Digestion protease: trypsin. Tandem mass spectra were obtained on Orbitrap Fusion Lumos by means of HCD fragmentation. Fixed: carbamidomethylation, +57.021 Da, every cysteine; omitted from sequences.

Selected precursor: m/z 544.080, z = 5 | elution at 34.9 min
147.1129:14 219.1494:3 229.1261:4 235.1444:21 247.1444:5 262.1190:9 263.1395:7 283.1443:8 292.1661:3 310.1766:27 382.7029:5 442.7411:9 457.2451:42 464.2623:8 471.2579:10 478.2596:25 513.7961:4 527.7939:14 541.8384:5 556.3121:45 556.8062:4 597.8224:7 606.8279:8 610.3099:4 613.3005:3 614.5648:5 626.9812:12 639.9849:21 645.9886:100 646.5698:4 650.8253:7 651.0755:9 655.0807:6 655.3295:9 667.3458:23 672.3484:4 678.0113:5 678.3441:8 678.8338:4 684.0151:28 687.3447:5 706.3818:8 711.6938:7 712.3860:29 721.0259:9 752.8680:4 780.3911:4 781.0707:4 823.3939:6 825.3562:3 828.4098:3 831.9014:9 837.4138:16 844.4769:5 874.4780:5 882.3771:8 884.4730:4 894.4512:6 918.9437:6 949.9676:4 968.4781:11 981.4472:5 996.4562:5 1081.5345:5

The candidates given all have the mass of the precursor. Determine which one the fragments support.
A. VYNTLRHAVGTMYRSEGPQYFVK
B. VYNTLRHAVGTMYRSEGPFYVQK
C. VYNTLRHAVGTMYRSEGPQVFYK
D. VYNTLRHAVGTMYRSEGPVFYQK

C
The counts of b and y ions that match are 17 for A, 16 for B, 20 for C and 16 for D.

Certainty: 99%
Fragment annotation:
* 147.1129 = y1
* 310.1766 = y2
* 457.2451 = y3
* 229.1261 = y3^2
* 556.3121 = y4
* 687.3447 = y11^2
* 752.8680 = y12^2
* 831.9014 = y14^2
* 263.1395 = b2
* 884.4730 = b7
* 442.7411 = b7^2
* 478.2596 = b8^2
* 527.7939 = b9^2
* 606.8279 = b11^2
* 672.3484 = b12^2
* 626.9812 = b16^3
* 968.4781 = b17^2
* 645.9886 = b17^3
* 678.3441 = b18^3
* 721.0259 = b19^3
* 292.1661 = y2-H2O
* 667.3458 = y5-NH3
* 382.7029 = y6-NH3^2
* 678.8338 = y11-NH3^2
* 823.3939 = y14-NH3^2
* 597.8224 = b11-H2O^2
* 235.1444 = a2
* 219.1494 = internal-VF-CO
* 247.1444 = internal-VF